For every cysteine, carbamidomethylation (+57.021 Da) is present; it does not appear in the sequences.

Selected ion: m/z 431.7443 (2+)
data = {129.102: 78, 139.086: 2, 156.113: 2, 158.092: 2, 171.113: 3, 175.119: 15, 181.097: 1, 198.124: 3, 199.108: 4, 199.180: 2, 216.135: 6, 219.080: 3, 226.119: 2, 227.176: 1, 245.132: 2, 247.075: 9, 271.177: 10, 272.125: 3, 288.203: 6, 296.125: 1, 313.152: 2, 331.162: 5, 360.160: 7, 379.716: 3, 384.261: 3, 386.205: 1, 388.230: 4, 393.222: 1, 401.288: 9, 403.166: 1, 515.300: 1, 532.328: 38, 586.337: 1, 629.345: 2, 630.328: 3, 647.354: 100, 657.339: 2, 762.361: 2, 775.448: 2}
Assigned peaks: 175.12 -> y1 +R, 288.20 -> y2 +I, 401.29 -> y3 +I, 532.33 -> y4 +M, 647.35 -> y5 +D, 775.45 -> y6 +K, 388.23 -> y6^2, 216.14 -> b2 +SK, 331.16 -> b3 +D, 158.09 -> y1-NH3, 271.18 -> y2-NH3, 384.26 -> y3-NH3, 515.30 -> y4-NH3, 629.35 -> y5-H2O, 630.33 -> y5-NH3, 379.72 -> y6-NH3^2, 198.12 -> b2-H2O, 199.11 -> b2-NH3, 313.15 -> b3-H2O, 199.18 -> int(II-CO), 219.08 -> int(DM-CO), 227.18 -> int(II), 245.13 -> int(MI), 247.08 -> int(DM), 360.16 -> int(DMI)
Top candidate: SKDMIIR
How sure: very high, 99%
Lower-ranked matches: none in contention
Formula: C36H67N11O11S | Calculated monoisotopic mass: 861.4742 Da | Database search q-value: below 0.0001 | From protein: Medium-chain acyl-CoA ligase ACSF2, mitochondrial (Acsf2, Q8VCW8) | Position in protein: 509-515 | Species: Mus musculus | Residues the ladder does not order: none

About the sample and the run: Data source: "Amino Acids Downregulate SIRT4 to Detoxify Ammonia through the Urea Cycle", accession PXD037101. Biological source: Mus musculus. Experimental condition: material: liver; extract: carbamyl-lysine peptide immunoenrichment. Proteins were proteolysed with trypsin. Spectra from Orbitrap Fusion Lumos, fragmentation method HCD.